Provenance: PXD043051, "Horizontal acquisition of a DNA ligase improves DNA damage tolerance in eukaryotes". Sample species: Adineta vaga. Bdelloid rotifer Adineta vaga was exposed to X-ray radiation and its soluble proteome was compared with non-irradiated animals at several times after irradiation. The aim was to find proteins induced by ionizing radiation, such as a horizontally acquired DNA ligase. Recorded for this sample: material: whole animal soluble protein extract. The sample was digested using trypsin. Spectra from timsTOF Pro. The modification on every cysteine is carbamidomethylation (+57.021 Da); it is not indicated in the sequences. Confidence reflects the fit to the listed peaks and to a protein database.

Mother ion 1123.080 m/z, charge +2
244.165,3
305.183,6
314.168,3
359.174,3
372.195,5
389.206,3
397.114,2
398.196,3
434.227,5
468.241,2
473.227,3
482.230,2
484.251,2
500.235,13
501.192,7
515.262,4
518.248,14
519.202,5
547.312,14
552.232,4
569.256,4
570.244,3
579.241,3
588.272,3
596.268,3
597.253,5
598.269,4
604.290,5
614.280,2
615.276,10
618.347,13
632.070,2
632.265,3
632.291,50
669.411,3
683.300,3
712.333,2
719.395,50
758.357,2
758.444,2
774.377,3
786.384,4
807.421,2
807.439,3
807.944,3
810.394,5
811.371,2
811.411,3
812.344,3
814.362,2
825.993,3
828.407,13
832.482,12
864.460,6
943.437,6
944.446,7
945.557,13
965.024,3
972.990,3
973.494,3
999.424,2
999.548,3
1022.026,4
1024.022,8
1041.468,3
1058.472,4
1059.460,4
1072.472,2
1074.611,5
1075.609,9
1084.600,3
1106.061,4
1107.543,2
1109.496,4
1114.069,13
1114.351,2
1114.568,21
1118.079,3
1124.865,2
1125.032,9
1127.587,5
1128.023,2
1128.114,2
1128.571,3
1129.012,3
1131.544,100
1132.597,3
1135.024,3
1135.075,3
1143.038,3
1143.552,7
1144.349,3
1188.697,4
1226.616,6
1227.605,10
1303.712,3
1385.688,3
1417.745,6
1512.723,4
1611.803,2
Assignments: none made
Shortlist: unidentified